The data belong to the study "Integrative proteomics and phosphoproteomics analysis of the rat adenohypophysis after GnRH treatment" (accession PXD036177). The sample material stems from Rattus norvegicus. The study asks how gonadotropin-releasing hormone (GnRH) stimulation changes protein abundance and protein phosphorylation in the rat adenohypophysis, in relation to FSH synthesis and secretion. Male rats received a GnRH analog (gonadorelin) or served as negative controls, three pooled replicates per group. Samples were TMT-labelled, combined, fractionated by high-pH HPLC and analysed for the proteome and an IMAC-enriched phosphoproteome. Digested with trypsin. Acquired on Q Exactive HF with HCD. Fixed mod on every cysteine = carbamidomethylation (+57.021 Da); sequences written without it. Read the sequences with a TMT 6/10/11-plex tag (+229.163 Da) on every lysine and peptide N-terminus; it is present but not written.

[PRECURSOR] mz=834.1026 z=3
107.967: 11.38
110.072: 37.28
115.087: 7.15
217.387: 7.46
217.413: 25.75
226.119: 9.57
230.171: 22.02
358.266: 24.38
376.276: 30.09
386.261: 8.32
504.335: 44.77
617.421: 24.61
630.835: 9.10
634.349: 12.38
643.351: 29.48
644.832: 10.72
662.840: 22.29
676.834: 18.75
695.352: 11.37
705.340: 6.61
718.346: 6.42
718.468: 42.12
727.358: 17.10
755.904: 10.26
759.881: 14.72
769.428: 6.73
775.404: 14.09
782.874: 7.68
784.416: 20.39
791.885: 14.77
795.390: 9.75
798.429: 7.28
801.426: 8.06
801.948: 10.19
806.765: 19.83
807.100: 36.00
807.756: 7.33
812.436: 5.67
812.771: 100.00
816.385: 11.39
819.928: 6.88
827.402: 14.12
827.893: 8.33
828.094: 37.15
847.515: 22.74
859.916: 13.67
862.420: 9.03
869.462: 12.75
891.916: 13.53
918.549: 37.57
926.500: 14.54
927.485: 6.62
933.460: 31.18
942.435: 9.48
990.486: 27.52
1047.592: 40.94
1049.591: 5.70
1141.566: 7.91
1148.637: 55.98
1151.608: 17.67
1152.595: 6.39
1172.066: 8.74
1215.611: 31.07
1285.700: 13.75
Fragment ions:
812.771,precursor-CH4SO 3+
1148.637,y8
504.335,y2
718.468,y4
1047.592,y7
918.549,y6
110.072,imm. H
828.094,precursor-H2O 3+
933.460,b8
1215.611,b11
376.276,y1
643.351,y9 2+
990.486,b9
617.421,y3
358.266,a2
847.515,y5
230.171,cleaved tag
784.416,y12 2+
676.834,b12 2+
1151.608,b11-CH4SO
727.358,b13 2+
791.885,b14 2+
827.402,b15 2+
775.404,b6
1285.700,y9
891.916,b16 2+
634.349,y9-H2O 2+
755.904,y11 2+
226.119,int PQ
942.435,b17 2+
862.420,b7
386.261,b2
782.874,b14-H2O 2+
798.429,b7-CH4SO
819.928,y13 2+
927.485,y15 2+
718.346,b13-H2O 2+
Candidates:
  GVM[Oxidation]GGQSAGPQHTEAETIQK (confidence 0.99)
Modifications: oxidation on M3
Molecular formula: C99[13C]8H176N28[15N]2O36S
Calculated mass: 2499.2793 Da
Share of listed intensity explained: 73%
Organism: Rattus norvegicus
Measured neutral mass: 2499.286 Da
Residues whose order the peaks leave open: G1-V2, M3-G5, P10-Q11